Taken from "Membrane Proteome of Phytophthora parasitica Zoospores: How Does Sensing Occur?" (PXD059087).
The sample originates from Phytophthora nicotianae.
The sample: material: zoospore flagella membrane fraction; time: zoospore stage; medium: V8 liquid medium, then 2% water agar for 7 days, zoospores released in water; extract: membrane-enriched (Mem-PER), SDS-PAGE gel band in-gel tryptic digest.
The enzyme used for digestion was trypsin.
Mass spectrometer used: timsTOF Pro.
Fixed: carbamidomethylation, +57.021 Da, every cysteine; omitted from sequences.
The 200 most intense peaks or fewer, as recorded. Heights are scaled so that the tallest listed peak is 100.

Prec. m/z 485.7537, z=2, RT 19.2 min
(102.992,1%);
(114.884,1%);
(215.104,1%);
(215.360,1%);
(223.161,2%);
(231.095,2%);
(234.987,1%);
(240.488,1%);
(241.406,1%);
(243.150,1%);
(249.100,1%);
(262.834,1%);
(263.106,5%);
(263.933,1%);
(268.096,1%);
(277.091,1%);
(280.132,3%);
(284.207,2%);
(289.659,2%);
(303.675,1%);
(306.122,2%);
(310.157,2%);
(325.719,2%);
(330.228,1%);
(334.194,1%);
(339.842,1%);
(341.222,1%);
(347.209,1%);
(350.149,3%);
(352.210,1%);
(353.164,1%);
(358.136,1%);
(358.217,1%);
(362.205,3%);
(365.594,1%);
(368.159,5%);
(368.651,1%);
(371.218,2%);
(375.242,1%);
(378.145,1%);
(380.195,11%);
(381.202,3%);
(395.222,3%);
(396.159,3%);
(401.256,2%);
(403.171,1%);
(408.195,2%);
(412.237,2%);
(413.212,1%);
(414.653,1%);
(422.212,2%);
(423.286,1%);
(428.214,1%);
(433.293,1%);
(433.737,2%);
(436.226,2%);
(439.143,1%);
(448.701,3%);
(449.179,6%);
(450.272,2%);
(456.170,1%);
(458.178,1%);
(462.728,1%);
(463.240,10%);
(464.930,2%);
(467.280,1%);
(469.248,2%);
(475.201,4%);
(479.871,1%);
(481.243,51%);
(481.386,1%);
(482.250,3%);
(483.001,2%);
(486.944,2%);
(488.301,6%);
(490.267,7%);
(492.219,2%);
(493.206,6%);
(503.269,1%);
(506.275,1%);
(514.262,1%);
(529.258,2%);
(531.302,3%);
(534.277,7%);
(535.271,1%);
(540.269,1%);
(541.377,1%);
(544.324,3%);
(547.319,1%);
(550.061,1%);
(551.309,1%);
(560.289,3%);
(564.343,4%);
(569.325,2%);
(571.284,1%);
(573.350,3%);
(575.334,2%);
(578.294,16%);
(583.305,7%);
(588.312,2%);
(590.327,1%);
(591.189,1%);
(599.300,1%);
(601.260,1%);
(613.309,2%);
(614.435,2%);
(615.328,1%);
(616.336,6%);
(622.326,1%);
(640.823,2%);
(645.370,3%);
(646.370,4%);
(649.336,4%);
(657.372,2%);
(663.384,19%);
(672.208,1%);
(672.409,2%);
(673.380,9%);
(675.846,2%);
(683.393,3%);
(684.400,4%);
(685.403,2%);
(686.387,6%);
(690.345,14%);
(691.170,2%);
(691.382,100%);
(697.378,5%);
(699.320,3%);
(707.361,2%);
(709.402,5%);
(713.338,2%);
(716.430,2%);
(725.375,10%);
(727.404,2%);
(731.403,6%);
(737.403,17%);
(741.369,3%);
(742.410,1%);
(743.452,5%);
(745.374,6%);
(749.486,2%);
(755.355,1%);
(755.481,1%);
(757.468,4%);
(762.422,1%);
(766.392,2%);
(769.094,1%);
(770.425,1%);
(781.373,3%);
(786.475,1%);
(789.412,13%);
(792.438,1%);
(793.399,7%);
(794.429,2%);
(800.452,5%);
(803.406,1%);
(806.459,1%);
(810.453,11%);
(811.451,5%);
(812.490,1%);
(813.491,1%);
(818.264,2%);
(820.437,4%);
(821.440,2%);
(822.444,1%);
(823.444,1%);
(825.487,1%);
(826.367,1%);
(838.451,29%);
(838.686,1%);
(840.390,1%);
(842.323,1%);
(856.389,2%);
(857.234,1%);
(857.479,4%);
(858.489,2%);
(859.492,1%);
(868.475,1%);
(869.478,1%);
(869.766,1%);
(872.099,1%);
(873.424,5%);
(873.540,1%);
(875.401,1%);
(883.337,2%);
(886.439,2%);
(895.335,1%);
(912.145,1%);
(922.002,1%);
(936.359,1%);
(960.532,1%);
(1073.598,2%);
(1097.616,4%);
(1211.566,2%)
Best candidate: IHETPIFN
ID confidence: 95%
Mods: none
Calculated monoisotopic mass: 969.4920 Da
Mass error: +0.9 ppm
Backbone bonds with an ion: 5 of 7
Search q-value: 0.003
Protein match: ATP synthase F0 subunit 8 (atp8, A0A222AK33)
Residues: 97-104
Measured neutral mass: 969.493 Da
Specificity: one end was not made by the enzyme
Order not shown by the fragments: I1-E3
Assigned peaks: y(2) 280.132 | y(4) 490.267 | b(3) 380.195 | b(4) 481.243 | b(5) 578.294 | b(6) 691.382 | b(7) 838.451 | y(2)-NH3 263.106 | y(7)-NH3 840.390 | b(5)-H2O 560.289 | b(7)-H2O 820.437 | a(6) 663.384 | a(7) 810.453 | internal HET-H2O 350.149 | internal PIF 358.217 | internal HET 368.159 | b(3) iso1 381.202 | b(4) iso1 482.250 | a(7) iso1 811.451 | b(7)-H2O iso1 821.440 | b(7)-H2O iso2 822.444